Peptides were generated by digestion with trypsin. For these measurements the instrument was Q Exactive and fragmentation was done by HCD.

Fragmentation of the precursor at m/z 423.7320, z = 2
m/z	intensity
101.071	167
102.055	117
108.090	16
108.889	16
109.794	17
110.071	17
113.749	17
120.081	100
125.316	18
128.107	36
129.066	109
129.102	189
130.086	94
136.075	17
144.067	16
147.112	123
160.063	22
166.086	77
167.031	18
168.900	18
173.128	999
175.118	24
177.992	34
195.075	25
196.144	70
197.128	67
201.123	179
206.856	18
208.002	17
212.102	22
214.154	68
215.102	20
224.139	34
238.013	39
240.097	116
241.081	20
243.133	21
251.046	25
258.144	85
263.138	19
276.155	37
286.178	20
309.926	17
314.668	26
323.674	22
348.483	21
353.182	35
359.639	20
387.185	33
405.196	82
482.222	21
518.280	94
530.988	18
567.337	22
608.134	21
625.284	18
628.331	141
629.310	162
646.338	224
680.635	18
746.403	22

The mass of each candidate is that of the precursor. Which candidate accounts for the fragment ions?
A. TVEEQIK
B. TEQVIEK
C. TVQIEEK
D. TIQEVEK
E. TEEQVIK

C (TVQIEEK). Series b and y, matched ions: 4 for A, 2 for B, 7 for C, 2 for D and 1 for E.

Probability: 0.99
Fragment annotation: y1 +K 147.112, y2 +E 276.155, y3 +E 405.196, y4 +I 518.280, y5 +Q 646.338, y5++ 323.674, b2 +TV 201.123, y1-H2O 129.102, y1-NH3 130.086, y2-H2O 258.144, y3-H2O 387.185, y5-H2O 628.331, y5-NH3 629.310, y5-H2O++ 314.668, a2 173.128, IE internal 243.133, immonium Q 101.071, immonium E 102.055